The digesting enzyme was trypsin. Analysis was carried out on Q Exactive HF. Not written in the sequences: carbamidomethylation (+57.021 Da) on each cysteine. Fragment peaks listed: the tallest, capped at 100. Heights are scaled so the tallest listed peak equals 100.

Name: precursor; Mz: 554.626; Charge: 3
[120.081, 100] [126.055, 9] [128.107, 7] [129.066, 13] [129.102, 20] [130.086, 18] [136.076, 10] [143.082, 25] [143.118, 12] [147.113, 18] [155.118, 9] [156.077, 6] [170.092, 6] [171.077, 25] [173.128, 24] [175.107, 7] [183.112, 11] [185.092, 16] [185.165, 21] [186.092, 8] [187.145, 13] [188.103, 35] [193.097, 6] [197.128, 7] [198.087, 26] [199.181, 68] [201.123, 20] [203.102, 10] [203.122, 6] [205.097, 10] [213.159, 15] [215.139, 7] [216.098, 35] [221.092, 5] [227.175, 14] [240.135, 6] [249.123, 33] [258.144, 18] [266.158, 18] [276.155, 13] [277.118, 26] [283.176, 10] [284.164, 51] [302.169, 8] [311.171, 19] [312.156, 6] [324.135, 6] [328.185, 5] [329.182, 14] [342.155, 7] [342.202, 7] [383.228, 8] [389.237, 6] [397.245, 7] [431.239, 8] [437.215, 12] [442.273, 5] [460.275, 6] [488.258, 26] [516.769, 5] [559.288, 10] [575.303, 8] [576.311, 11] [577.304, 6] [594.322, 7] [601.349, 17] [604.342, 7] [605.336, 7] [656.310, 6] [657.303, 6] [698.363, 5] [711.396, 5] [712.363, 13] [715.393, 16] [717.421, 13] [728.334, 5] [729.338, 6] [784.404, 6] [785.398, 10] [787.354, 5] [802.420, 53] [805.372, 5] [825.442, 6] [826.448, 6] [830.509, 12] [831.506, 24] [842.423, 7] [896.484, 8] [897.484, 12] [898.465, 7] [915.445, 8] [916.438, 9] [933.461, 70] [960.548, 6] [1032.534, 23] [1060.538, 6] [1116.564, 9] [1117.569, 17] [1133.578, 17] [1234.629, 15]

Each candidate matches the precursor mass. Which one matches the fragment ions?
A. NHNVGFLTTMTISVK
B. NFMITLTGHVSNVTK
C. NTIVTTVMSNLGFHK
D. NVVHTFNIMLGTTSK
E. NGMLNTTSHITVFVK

(C)
b and y ion matches: 1 for A, 1 for B, 13 for C, 3 for D and 2 for E.

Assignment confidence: 0.99
Ions assigned:
y1+ 147.113
y3+ 431.239
y4+ 488.258
y5+ 601.349
y6+ 715.393
y7+ 802.420
y8+ 933.461
y9+ 1032.534
y9++ 516.769
y10+ 1133.578
y11+ 1234.629
b2+ 216.098
b3+ 329.182
y1-H2O+ 129.102
y1-NH3+ 130.086
y6-NH3+ 698.363
y7-H2O+ 784.404
y7-NH3+ 785.398
y8-H2O+ 915.445
y8-NH3+ 916.438
b2-H2O+ 198.087
b3-H2O+ 311.171
b3-NH3+ 312.156
b7-H2O+ 711.396
a2+ 188.103
int. VTT 302.169
int. GFH 342.155
imm. F 120.081
Looks chimeric with: LIFGIGYALHDAIEK (3+), giving b2+ 227.175, y2+ 276.155, y3+ 389.237, y4+ 460.275, y5+ 575.303, y6+ 712.363, y7+ 825.442, y8+ 896.484, y10+ 1116.564